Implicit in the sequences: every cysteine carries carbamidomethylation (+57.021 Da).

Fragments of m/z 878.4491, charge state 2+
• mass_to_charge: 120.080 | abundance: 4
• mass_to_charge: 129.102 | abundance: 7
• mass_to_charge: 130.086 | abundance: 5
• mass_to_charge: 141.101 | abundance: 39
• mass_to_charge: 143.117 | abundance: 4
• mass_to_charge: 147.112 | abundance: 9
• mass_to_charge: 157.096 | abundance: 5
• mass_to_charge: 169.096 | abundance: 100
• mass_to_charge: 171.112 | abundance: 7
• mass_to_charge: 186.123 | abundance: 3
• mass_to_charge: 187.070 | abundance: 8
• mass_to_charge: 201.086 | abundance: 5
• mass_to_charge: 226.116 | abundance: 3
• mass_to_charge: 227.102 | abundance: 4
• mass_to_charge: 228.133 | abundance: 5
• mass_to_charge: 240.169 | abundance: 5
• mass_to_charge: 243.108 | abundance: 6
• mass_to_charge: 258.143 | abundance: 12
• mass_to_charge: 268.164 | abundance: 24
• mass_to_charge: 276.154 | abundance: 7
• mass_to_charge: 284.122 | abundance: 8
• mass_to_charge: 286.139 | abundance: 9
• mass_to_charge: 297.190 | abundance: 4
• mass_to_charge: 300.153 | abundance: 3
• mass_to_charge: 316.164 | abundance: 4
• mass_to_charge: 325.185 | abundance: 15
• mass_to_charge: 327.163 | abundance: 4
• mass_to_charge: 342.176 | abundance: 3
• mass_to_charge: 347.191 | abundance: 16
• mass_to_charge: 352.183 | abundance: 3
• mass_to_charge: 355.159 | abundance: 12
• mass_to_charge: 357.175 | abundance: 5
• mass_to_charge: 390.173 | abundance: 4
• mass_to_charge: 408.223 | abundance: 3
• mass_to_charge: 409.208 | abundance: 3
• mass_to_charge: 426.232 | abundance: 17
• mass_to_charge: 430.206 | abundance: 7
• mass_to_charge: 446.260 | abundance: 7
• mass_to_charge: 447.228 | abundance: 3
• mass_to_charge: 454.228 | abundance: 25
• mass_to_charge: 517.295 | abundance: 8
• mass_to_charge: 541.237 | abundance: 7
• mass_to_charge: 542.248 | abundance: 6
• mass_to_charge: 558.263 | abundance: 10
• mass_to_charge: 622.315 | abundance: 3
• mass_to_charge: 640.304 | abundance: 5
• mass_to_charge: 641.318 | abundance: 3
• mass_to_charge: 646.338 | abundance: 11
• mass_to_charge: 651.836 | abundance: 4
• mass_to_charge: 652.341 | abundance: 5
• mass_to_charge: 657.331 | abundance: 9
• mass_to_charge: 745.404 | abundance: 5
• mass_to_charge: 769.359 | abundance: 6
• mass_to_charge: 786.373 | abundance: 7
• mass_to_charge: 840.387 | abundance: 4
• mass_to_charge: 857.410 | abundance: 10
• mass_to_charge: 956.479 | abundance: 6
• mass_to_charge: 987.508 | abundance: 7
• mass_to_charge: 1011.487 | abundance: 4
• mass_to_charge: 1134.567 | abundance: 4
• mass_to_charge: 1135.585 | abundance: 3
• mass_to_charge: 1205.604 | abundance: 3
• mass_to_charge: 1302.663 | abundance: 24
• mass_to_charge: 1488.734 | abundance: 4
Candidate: PAVGEPAFNQVEAVAEK (0.99)
Chemical formula: C78H122N20O26; Monoisotopic mass: 1754.8839 Da; Precursor mass error: -0.2 ppm; Share of listed intensity explained: 86%; Backbone bonds with an ion: 14 of 16; Measured neutral mass: 1754.884 Da; Stretches of unproven order: P1-A2, N9-Q10
Interpreted peaks: [(169.10, "b2"), (141.10, "a2"), (454.23, "b5"), (1302.66, "y12"), (268.16, "b3"), (426.23, "a5"), (347.19, "y3"), (325.19, "b4"), (355.16, "GEPA internal"), (258.14, "y2-H2O"), (646.34, "y6"), (558.26, "PAFNQ internal"), (147.11, "y1"), (286.14, "VGE internal"), (657.33, "PAFNQV internal"), (284.12, "GEP internal"), (517.30, "y5"), (187.07, "GE internal"), (430.21, "PAFN internal"), (276.15, "y2"), (129.10, "y1-H2O"), (446.26, "y4"), (987.51, "y9"), (171.11, "AV internal"), (243.11, "NQ internal"), (745.40, "y7"), (201.09, "EA internal"), (157.10, "VG internal"), (130.09, "y1-NH3"), (652.34, "y12^2 isotope"), (240.17, "a3"), (357.18, "QVE internal"), (228.13, "QV internal"), (316.16, "PAF internal"), (1488.73, "y14"), (1134.57, "y10"), (1011.49, "b10"), (143.12, "AV-CO internal"), (297.19, "a4"), (390.17, "FNQ internal"), (651.84, "y12^2"), (120.08, "Imm-F"), (227.10, "EP internal"), (300.15, "VEA internal"), (622.32, "b7"), (1205.60, "y11"), (342.18, "NQV internal")]

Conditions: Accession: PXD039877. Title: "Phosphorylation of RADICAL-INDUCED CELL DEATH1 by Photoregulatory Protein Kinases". Source species: Arabidopsis thaliana. The sample: material: recombinant GST-RCD1 protein; treatment: in vitro kinase assay with GST-PPK2; extract: TiO2 phosphopeptide enrichment. Protease for the digest: trypsin. Instrument: Q Exactive HF (fragmentation by HCD).